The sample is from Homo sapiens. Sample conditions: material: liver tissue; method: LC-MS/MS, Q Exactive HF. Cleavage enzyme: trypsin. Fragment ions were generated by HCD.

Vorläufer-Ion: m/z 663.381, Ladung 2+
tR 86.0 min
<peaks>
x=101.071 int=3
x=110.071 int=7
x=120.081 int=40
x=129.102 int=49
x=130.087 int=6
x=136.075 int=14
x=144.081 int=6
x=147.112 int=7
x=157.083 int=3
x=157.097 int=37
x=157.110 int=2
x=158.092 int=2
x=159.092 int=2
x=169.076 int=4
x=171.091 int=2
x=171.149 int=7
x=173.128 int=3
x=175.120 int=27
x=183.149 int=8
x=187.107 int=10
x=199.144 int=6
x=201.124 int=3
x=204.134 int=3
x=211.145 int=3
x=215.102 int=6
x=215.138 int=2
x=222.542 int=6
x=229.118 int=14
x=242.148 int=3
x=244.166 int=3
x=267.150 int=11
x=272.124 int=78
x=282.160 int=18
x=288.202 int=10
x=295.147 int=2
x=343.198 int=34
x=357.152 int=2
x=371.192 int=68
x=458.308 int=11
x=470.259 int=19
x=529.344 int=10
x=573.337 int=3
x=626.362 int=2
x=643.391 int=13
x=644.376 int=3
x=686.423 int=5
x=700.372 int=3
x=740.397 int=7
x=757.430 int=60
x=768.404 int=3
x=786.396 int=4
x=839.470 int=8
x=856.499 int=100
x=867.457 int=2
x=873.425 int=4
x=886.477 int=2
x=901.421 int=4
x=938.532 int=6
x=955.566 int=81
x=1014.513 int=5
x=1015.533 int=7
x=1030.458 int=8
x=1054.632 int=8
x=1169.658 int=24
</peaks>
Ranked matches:
- [+43.0058]-IDVVVNNAGILR, probability 99%
Molecular formula: C57H100N18O18
Matched intensity: 75%
Bonds covered: 10 of 11
Taxon: Homo sapiens
Labelled peaks: 175.120: y1; 288.202: y2; 458.308: y4; 529.344: y5; 643.391: y6; 757.430: y7; 856.499: y8; 955.566: y9; 1054.632: y10; 1169.658: y11; 157.097: b1; 272.124: b2; 371.192: b3; 470.259: b4; 158.092: y1-NH3; 626.362: y6-NH3; 740.397: y7-NH3; 839.470: y8-NH3; 938.532: y9-NH3; 129.102: a1; 343.198: a3; 171.149: internal VV-CO; 187.107: internal DV-CO; 199.144: internal VV; 215.102: internal DV; 242.148: internal AGI; 357.152: internal NNAG